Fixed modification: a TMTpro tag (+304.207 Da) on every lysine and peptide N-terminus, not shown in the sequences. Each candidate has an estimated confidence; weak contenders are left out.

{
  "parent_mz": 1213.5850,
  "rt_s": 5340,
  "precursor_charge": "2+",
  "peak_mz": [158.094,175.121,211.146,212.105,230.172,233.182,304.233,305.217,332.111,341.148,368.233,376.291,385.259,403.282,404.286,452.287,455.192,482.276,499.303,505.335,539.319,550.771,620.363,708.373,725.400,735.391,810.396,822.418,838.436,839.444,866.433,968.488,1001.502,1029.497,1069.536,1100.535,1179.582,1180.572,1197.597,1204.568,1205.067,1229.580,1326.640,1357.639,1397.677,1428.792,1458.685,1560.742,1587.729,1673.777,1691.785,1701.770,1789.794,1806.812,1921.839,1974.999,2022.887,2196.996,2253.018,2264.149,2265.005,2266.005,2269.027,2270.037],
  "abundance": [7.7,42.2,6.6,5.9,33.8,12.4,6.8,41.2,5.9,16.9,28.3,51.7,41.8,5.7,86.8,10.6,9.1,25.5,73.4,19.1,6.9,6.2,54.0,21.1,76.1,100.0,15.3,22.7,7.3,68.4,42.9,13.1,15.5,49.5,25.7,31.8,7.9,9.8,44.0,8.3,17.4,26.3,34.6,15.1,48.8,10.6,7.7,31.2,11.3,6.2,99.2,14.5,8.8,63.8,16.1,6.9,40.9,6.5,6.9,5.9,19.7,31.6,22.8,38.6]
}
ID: VTDDMYAEQTENPENPLR (0.99)
PTMs: only the fixed ones | Precursor error: +6.7 ppm | Backbone bonds with an ion: 15 of 17 | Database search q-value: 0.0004 | Organism: Mus musculus | Order not fixed by the main ion series: P13-E14, P16-L17
Identified fragments: {"158.094": "y1-NH3", "175.121": "y1", "211.146": "internal PL", "212.105": "internal NP", "305.217": "cleaved tag", "332.111": "internal TDD", "341.148": "internal ENP", "368.233": "y3-NH3", "376.291": "a1", "385.259": "y3", "404.286": "b1", "455.192": "internal NPEN", "482.276": "y4-NH3", "499.303": "y4", "505.335": "b2", "620.363": "b3", "708.373": "y6-NH3", "725.400": "y6", "735.391": "b4", "822.418": "y7-NH3", "838.436": "a5", "839.444": "y7", "866.433": "b5", "968.488": "y8", "1001.502": "a6", "1029.497": "b6", "1069.536": "y9", "1100.535": "b7", "1179.582": "y10-H2O", "1180.572": "y10-NH3", "1197.597": "y10", "1205.067": "parent-NH3++", "1229.580": "b8", "1326.640": "y11", "1357.639": "b9", "1397.677": "y12", "1458.685": "b10", "1560.742": "y13", "1587.729": "b11", "1673.777": "y14-H2O", "1691.785": "y14", "1701.770": "b12", "1789.794": "y15-NH3", "1806.812": "y15", "1921.839": "y16", "2022.887": "y17"}

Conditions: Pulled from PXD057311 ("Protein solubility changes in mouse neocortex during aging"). The sample comes from Mus musculus. The sample: run type: fraction series; material: neocortex; fraction: basic pH fraction 30. Proteins were digested with trypsin. The measurements used Orbitrap Exploris 480 as the mass spectrometer and HCD for fragmentation.